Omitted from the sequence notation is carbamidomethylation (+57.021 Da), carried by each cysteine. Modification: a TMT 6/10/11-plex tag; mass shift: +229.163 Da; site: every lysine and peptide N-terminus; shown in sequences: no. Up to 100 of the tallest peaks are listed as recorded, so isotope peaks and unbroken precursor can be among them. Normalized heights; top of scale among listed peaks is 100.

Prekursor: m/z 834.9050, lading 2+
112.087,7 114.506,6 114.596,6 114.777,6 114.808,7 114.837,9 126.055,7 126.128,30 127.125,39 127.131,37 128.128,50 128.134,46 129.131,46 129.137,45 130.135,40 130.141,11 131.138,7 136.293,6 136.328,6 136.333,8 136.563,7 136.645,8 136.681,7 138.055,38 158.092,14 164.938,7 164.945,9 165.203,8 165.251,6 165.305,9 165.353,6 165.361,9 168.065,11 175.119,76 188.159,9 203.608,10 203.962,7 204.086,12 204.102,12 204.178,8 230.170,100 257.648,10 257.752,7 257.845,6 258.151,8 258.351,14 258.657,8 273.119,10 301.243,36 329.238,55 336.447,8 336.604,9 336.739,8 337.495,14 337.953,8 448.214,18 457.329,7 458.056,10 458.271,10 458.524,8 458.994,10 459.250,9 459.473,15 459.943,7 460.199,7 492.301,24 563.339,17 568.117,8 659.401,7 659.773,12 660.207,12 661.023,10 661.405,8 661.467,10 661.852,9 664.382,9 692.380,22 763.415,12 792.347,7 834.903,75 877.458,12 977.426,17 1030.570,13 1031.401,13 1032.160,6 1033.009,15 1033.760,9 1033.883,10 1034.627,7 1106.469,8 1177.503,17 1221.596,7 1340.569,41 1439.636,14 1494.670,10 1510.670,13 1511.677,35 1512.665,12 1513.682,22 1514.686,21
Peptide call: VYAEANSQESADR
Probability correct: 0.99
Chemical formula: C66[13C]4H110N19[15N]O27 | Calculated mass: 1667.7954 Da | Error: +0.0 ppm | Bond coverage: 8 of 12 | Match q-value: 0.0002 | Neutral mass: 1667.795 Da
Assignments: y1 +R at 175.119 | y4 +SAD at 448.214 | y7 +SQE at 792.347 | y9 +AN at 977.426 | y10 +E at 1106.469 | y11 +A at 1177.503 | y12 +Y at 1340.569 | b1 +V at 329.238 | b2 +Y at 492.301 | b3 +A at 563.339 | b4 +E at 692.380 | b5 +A at 763.415 | b6 +N at 877.458 | b9 +SQE at 1221.596 | y1-NH3 at 158.092 | y2-NH3 at 273.119 | a1 at 301.243 | a4 at 664.382 | prec++ at 834.903 | imm. R-NH3 at 112.087 | cleaved tag at 230.170 | tag reporter at 126.128 | tag reporter at 127.125 | tag reporter at 127.131 | tag reporter at 128.128 | tag reporter at 128.134 | tag reporter at 129.131 | tag reporter at 129.137 | tag reporter at 130.135 | tag reporter at 130.141 | tag reporter at 131.138

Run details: The analysed material came from Mus musculus. Conditions of this sample: material: primary lung fibroblasts; tmt channels: control, hypoosmotic, hyperosmotic, low temperature, high temperature (duplicates) mixed in one run. Proteins were subjected to digestion with trypsin. Instrument: Q Exactive, HCD.